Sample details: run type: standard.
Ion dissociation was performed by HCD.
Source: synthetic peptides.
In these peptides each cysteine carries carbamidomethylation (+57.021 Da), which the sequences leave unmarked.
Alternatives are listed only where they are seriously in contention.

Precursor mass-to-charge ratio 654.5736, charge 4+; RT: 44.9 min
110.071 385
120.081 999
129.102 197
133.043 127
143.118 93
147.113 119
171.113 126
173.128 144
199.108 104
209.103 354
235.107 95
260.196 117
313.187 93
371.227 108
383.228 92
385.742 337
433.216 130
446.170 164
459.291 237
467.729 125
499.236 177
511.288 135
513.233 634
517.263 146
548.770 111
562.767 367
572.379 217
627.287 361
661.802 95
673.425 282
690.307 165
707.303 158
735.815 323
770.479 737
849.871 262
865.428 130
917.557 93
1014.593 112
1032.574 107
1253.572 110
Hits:
1. HASGRENICVECGLDFPTLAQLK (99%)
Modifications: only the fixed ones; Calculated mass: 2614.2632 Da; Precursor neutral mass: 2614.265 Da; Residues the ladder does not order: H1-A2, S3-I8, A20-Q21
Marked peaks: 147.113: y1; 260.196: y2; 459.291: y4; 572.379: y5; 673.425: y6; 770.479: y7; 385.742: y7^2+; 1032.574: y9; 209.103: b2; 865.428: b8; 433.216: b8^2+; 513.233: b9^2+; 562.767: b10^2+; 1253.572: b11; 627.287: b11^2+; 707.303: b12^2+; 735.815: b13^2+; 849.871: b15^2+; 129.102: y1-H2O; 371.227: y3-NH3; 143.118: int. GL-CO; 171.113: int. GL; 199.108: int. PT; 313.187: int. LAQ; 383.228: int. PTLA; 446.170: int. VECG; 511.288: int. PTLAQ; 110.071: imm H; 120.081: imm F; 133.043: imm C(cam)